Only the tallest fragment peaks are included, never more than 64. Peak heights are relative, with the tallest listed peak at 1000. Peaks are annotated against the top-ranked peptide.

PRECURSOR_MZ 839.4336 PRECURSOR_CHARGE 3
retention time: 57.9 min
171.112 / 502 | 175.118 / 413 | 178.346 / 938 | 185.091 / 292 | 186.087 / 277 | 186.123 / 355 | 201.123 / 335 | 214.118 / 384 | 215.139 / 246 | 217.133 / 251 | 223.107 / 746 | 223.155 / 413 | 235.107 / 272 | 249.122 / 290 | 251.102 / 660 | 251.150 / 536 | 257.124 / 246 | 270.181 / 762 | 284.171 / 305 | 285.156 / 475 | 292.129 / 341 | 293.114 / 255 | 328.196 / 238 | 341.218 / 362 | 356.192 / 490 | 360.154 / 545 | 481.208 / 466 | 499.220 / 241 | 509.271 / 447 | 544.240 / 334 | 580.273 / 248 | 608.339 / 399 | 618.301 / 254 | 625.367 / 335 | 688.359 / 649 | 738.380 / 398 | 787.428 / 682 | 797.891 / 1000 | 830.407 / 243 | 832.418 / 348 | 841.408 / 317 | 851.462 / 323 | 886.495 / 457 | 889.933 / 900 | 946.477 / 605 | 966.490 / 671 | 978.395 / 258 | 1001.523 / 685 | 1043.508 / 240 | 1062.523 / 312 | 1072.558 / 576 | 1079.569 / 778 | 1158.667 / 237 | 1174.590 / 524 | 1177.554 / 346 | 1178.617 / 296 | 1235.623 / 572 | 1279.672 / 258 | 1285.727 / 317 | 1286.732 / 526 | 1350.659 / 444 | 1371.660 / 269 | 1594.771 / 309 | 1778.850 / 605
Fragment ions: b2 (171.112), internal-PS (185.091), internal-AN (186.087), internal-NV-CO (186.123), internal-VT (201.123), internal-NV (214.118), internal-YA (235.107), internal-AAN (257.124), b3 (270.181), y2 (284.171), y5-H2O^2 (285.156), b4 (341.218), internal-VAAN (356.192), internal-PFD (360.154), b6-NH3 (509.271), internal-PSPFD (544.240), b7-NH3 (608.339), b7 (625.367), y6 (688.359), y7 (787.428), y14^2 (797.891), y15^2 (841.408), y8 (886.495), y16^2 (889.933), y17^2 (946.477), y9 (1001.523), y10 (1072.558), y11 (1235.623), y12 (1350.659), y14 (1594.771), y16 (1778.850)
Likeliest peptide: GLVAANVIPSPFDYADVVTTTTHK (90%)
Modified residues: none
Molecular formula: C114H178N28O36
Monoisotopic mass: 2515.2959 Da
Precursor mass error: -6.7 ppm
Intensity explained: 54%
Observed mass: 2515.279 Da
Specificity: one end was not made by the enzyme

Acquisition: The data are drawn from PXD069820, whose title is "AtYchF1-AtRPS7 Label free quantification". Sample origin: Arabidopsis thaliana. Experimental condition: material: whole seedlings; time: 11 days old. The protease used was trypsin. Fragmentation: HCD; instrument: Orbitrap Fusion Lumos.